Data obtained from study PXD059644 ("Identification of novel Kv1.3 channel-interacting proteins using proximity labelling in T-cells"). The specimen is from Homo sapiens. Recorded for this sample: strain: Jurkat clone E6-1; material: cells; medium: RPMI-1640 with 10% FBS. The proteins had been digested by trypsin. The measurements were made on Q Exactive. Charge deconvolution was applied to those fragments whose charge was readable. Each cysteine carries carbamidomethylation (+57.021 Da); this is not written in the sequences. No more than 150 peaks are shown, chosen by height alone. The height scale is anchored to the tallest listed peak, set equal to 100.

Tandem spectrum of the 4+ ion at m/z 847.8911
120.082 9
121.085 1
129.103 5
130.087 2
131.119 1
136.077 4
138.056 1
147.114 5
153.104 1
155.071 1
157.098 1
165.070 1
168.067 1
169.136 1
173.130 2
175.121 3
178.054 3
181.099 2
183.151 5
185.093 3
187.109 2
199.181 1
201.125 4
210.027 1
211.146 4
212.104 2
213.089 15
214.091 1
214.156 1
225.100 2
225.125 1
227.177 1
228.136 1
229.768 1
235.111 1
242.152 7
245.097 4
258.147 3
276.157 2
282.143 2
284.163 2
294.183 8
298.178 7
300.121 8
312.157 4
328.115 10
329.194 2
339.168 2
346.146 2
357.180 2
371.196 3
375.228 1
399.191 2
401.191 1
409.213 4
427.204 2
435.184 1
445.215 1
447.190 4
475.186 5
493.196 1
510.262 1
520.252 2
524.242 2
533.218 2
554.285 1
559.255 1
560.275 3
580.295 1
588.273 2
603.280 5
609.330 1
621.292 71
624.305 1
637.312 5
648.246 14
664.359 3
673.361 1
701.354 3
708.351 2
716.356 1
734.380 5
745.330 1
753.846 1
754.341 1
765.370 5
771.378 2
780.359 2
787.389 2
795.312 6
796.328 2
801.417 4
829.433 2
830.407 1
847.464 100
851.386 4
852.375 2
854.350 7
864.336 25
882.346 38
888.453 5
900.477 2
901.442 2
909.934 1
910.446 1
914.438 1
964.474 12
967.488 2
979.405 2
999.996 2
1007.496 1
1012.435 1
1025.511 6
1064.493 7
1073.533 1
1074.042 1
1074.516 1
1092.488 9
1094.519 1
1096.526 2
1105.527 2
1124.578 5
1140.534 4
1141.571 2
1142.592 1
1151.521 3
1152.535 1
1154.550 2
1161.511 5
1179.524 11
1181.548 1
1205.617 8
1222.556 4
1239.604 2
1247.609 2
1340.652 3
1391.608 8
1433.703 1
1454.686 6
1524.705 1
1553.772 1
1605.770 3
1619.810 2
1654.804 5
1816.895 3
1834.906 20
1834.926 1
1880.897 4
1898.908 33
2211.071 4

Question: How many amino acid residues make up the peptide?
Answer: 30 residues long.

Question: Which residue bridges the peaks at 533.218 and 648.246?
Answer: For a gap of 115.028, the match is aspartate (D), with residue mass 115.027.

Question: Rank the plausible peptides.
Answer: RCSEDFSPLSPDVPM(ox)TVNTVDHSHSTTVEK
Est. probability: 99%

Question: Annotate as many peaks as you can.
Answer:
120.082  immonium F
121.085  immonium F+i
129.103  y(1)-H2O
130.087  y(1)-NH3
147.114  y(1)
258.147  y(2)-H2O
276.157  y(2)
298.178  internal SPL
300.121  internal SPD
312.157  internal PDV
346.146  internal PM(ox)T
375.228  y(3)
399.191  internal SPDV
409.213  internal PDVP
445.215  internal VPM(ox)T
447.190  internal DFSP
510.262  internal PLSPD
533.218  b(4)
559.255  internal PM(ox)TVN
609.330  internal PLSPDV
648.246  b(5)
664.359  y(6)
795.312  b(6)
801.417  y(7)
854.350  a(7)
864.336  b(7)-H2O
882.346  b(7)
888.453  y(8)
901.442  y(16)(2+)
914.438  y(25)(3+)
979.405  b(8)
1007.496  y(9)-H2O
1025.511  y(9)
1064.493  a(9)
1073.533  y(20)-CH4SO(2+)
1074.042  y(20)-CH4SO(2+)+i
1092.488  b(9)
1096.526  y(20)-H2O(2+)
1105.527  y(20)(2+)
1140.534  y(10)
1151.521  a(10)
1161.511  b(10)-H2O
1179.524  b(10)
1239.604  y(11)
1340.652  y(12)
1391.608  b(12)
1454.686  y(13)
1553.772  y(14)
1654.804  y(15)
1834.906  y(17)-CH4SO
1880.897  y(17)-H2O
1898.908  y(17)

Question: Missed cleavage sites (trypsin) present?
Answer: No cut occurred after R1, so the count is 1.

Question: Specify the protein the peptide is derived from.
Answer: Zinc finger FYVE domain-containing protein 16 (ZFYVE16, Q7Z3T8), residues 894 to 923.